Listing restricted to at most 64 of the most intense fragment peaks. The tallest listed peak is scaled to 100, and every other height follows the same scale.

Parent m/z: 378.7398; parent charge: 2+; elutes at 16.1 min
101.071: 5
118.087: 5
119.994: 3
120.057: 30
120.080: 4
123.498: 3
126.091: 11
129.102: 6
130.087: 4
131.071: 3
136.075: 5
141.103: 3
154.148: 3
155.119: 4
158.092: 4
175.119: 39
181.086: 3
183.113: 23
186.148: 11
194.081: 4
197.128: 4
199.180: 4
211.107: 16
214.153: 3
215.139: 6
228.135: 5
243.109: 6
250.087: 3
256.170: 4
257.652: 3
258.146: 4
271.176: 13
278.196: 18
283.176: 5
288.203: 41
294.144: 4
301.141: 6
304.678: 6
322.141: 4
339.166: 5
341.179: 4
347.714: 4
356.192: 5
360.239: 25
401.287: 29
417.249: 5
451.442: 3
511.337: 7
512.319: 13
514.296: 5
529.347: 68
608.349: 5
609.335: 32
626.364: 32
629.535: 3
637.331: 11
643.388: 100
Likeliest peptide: LNGIAIR [70%]; alternatively LNGAIIR [15%]; alternatively another sequence or form [15%]
The peaks leave doubt about the order of one residue pair.
Precursor neutral mass: 755.465 Da
Peak identities for the leading candidate:
y1 175.119
y2 288.203
y5 529.347
y6 643.388
b2 228.135
y1-NH3 158.092
y2-NH3 271.176
y5-NH3 512.319
y6-NH3 626.364
b2-NH3 211.107
int. NGIA 356.192

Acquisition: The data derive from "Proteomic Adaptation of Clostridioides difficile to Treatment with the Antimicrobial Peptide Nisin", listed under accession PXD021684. The sample was sourced from Clostridioides difficile 630. The study follows the proteome of Clostridioides difficile 630Δerm adapting to a sublethal dose of the antimicrobial peptide nisin. Cultures in three biological replicates were sampled before treatment and 90 and 180 min after nisin addition. Cytosolic and membrane-enriched fractions were analysed separately by gel-based LC-MS/MS. Sample details: strain: 630Δerm; genotype: wild type; material: cells; medium: brain heart infusion; treatment: none (control, before nisin); time: 0 min; extract: membrane fraction; method: Q Exactive, top10 DDA. enzyme=trypsin. Fragmentation = HCD.